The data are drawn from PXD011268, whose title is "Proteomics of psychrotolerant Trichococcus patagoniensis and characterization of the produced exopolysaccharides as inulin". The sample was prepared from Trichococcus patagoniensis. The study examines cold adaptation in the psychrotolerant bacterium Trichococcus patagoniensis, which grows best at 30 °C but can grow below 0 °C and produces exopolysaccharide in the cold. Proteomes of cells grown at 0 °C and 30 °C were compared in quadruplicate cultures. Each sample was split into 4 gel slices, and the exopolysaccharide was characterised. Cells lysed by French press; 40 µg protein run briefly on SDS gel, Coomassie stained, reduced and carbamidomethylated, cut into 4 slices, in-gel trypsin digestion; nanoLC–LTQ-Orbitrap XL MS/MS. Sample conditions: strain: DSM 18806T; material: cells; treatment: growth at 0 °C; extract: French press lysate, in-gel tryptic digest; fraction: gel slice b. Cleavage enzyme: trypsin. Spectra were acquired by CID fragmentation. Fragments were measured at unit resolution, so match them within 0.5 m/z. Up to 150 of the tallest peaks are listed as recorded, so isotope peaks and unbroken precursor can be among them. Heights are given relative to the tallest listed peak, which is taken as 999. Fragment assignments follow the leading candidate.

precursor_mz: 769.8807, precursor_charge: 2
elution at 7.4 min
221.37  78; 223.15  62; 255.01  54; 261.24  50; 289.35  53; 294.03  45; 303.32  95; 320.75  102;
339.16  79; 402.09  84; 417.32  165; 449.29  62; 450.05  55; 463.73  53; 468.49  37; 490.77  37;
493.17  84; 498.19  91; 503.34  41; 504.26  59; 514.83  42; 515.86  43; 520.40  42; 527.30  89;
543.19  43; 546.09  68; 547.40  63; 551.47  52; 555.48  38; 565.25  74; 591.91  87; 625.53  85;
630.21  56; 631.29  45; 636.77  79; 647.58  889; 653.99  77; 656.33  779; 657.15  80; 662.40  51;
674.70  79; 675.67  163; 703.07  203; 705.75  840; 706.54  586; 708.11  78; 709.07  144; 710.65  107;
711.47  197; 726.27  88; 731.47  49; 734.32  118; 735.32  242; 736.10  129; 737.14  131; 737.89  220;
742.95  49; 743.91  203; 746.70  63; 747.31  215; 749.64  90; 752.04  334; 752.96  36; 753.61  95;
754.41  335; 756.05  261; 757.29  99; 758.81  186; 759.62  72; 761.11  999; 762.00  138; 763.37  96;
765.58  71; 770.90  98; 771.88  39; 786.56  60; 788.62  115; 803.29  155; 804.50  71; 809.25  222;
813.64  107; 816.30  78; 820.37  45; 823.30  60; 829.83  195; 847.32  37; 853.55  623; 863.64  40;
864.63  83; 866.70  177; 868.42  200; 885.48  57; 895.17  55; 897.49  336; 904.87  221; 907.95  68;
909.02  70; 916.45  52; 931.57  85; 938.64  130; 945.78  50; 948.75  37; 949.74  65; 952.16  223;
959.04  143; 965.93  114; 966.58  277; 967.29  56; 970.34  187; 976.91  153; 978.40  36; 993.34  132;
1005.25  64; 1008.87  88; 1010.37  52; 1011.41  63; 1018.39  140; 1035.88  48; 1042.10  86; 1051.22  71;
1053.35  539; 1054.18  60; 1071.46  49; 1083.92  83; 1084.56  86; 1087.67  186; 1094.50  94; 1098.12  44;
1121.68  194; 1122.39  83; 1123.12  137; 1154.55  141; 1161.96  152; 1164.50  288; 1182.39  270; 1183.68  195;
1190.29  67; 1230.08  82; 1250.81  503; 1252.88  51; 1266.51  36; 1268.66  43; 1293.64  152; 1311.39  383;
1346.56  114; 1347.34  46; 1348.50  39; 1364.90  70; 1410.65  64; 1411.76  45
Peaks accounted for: 417.32 y3, 546.09 y4, 803.29 y6, 402.09 y6^2+, 1053.35 y8, 527.30 y8^2+, 1182.39 y9, 591.91 y9^2+, 1311.39 y10, 656.33 y10^2+, 1410.65 y11, 705.75 y11^2+, 993.34 b8, 1122.39 b9, 339.16 b3-18, 847.32 b7-17, 1346.56 b11-18, 761.11 prec-18^2+, 1054.18 y8 M+1, 1411.76 y11 M+1
Likeliest peptide: KVEESYQEEKNR
Certainty: 99%
Mods: none
Calculated monoisotopic mass: 1537.7372 Da
Matched intensity: 24%
Backbone bonds with an ion: 7 of 11
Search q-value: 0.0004
From protein: Septation ring formation regulator EzrA (ezrA, A0A2T5IR57)
Location: 558-569
Organism: Trichococcus patagoniensis
Precursor neutral mass: 1537.747 Da